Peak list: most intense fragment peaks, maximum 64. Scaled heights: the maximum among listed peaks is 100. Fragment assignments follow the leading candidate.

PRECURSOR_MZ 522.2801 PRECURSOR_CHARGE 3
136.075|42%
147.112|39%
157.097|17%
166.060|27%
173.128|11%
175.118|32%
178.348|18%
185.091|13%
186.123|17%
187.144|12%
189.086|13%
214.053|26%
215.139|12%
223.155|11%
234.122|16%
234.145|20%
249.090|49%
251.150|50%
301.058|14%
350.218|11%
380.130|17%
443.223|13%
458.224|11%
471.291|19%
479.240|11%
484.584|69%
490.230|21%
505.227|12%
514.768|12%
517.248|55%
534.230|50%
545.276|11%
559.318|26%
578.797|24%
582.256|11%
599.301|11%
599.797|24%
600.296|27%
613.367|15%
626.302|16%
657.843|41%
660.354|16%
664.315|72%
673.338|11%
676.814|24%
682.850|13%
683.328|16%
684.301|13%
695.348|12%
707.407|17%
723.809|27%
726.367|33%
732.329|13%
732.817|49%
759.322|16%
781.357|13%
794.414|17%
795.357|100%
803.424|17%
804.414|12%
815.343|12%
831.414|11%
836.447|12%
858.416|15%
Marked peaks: 147.112: y1; 707.407: y6; 836.447: y7; 657.843: y12²⁺; 726.367: y13²⁺; 484.584: y13³⁺; 251.150: b2; 350.218: b3; 858.416: b8; 458.224: b9²⁺; 514.768: b10²⁺; 578.797: b11²⁺; 599.301: y11-H2O²⁺; 599.797: y11-NH3²⁺; 223.155: a2; 136.075: immonium Y; 600.296: y11-NH3²⁺ isotope
Candidates:
1) IHVQGGHEGIQYVK, probability 99%
Calculated mass: 1563.8158 Da; Backbone bonds with an ion: 9 of 13; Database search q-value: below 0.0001; Order not fixed by the main ion series: Q4-H7, Y12-V13

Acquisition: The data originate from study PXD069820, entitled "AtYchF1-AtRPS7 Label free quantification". Sample from Arabidopsis thaliana. Experimental condition: material: whole seedlings; time: 11 days old. The proteins underwent trypsin digestion. The mass spectrometer used was Orbitrap Fusion Lumos, with HCD as the fragmentation method.